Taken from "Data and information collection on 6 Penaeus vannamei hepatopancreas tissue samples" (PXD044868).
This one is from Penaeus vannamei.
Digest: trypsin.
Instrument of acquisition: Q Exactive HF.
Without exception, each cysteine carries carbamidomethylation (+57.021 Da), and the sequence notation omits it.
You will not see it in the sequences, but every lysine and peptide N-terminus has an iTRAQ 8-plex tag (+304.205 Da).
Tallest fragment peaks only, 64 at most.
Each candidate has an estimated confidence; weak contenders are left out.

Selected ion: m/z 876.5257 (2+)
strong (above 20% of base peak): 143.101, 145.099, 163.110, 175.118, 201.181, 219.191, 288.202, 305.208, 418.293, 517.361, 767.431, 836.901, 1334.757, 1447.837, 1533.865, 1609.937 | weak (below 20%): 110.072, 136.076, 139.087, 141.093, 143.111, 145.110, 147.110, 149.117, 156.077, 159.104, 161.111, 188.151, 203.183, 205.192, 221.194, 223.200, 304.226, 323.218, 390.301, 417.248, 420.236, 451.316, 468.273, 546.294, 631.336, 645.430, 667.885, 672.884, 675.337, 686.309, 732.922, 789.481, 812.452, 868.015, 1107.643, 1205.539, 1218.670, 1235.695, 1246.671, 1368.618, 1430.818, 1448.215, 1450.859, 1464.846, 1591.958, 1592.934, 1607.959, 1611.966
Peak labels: y1 = 175.118, y2 = 288.202, a1 = 390.301, y3 = 417.248, b1 = 418.293, b2 = 517.361, y4 = 546.294, b3 = 645.430, y8^2 = 667.885, y5 = 675.337, b7^2 = 732.922, b8^2 = 789.481, p-NH3^2 = 868.015, y6 = 1107.643, y7-NH3 = 1218.670, y7 = 1235.695, y8 = 1334.757, b7-NH3 = 1447.837, b7 = 1464.846
Sequence: LVQKEEELR (0.99)
Monoisotopic mass: 1751.0403 Da
Precursor mass error: -1.9 ppm
Bond coverage: 8 of 8
Precursor neutral mass: 1751.037 Da
Order not shown by the fragments: none